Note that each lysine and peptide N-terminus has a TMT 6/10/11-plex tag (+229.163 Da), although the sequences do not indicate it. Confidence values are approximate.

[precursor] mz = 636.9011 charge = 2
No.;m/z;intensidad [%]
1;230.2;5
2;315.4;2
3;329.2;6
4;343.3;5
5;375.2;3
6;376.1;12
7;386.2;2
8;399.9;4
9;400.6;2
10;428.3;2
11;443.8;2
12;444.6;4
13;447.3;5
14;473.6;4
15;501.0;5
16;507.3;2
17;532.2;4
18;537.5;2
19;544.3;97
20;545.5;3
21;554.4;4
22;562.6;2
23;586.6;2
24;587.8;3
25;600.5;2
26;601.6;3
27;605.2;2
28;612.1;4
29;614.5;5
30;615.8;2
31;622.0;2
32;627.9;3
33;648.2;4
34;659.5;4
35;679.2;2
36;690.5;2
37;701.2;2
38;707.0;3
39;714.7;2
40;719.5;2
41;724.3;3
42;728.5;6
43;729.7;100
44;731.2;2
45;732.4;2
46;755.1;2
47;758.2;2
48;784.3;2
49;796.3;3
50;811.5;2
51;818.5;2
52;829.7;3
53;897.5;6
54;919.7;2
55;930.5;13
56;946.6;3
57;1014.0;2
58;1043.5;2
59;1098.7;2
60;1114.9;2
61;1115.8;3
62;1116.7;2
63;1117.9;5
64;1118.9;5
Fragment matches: 376.1 is y1 +K; 447.3 is y2 +A; 544.3 is y3 +P; 659.5 is y4 +D; 930.5 is y7 +TGL; 343.3 is b1 +I; 614.5 is b4 +TGL; 729.7 is b5 +D; 897.5 is b7 +PA; 545.5 is y3 iso1
Possible sequences:
1. ITGLDPAK (prob. 99%)
Molecular formula: C52[13C]8H103N11[15N]2O16 | Calculated monoisotopic mass: 1271.7855 Da | Precursor error: +1.7 ppm | Matched intensity: 62% | Neutral mass: 1271.788 Da

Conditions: The sample was sourced from Drosophila melanogaster. Conditions of this sample: material: mature oocytes and activated unfertilized eggs (mixed in TMT set); extract: global proteome (high-pH reversed-phase fractions combined); mixed conditions: control and calcineurin-perturbed germline, oocyte and activated egg. The digest was prepared with trypsin. The measurements were made on Orbitrap Fusion. Expect fragment mass errors of up to 0.5 m/z.